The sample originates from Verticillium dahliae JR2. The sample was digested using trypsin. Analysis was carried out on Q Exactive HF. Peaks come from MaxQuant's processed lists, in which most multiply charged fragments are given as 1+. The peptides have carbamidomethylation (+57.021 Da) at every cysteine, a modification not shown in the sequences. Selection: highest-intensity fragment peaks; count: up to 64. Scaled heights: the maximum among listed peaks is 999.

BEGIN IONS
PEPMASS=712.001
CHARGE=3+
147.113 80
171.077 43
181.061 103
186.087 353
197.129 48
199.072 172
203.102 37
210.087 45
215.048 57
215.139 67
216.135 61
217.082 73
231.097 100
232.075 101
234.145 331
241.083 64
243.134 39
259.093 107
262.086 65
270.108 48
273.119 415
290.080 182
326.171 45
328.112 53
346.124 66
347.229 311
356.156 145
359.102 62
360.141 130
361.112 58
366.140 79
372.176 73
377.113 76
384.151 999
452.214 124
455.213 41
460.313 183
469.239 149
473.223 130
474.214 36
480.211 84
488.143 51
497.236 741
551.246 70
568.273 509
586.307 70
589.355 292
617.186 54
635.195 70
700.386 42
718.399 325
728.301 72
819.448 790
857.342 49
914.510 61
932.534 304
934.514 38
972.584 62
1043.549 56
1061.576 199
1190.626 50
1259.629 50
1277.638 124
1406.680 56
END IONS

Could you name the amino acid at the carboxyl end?
Lysine, symbol K.

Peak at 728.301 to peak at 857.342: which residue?
The gap amounts to 129.041; the matching residue is glutamate (E) at residue mass 129.043.

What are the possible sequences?
[Gln->pyro-Glu]-QSGQLACESEELTEEILSK
Estimated confidence: high, 99%

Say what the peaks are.
147.113  y1
234.145  y2
347.229  y3
460.313  y4
589.355  y5
718.399  y6
819.448  y7
932.534  y8
1061.576  y9
1190.626  y10
1277.638  y11
1406.680  y12
199.072  b2
384.151  b4
497.236  b5
568.273  b6
728.301  b7
857.342  b8
216.135  y2-H2O
700.386  y6-H2O
1259.629  y11-H2O
181.061  b2-H2O
366.140  b4-H2O
480.211  b5-NH3
551.246  b6-NH3
171.077  a2
356.156  a4
469.239  a5
186.087  internal GQ
197.129  internal LT-H2O
203.102  internal TE-CO
215.139  internal LT
217.082  internal ES
231.097  internal TE
232.075  internal AC
241.083  internal EE-H2O
243.134  internal EL
259.093  internal EE
262.086  internal CE-CO
273.119  internal SGQ
290.080  internal CE
328.112  internal ESE-H2O
346.124  internal ESE
359.102  internal CES-H2O
360.141  internal TEE
372.176  internal EEL
377.113  internal CES
473.223  internal EELT

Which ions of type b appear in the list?
b2, b4, b5, b6, b7 and b8.

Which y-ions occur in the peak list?
y1, y2, y3, y4, y5, y6, y7, y8, y9, y10, y11 and y12.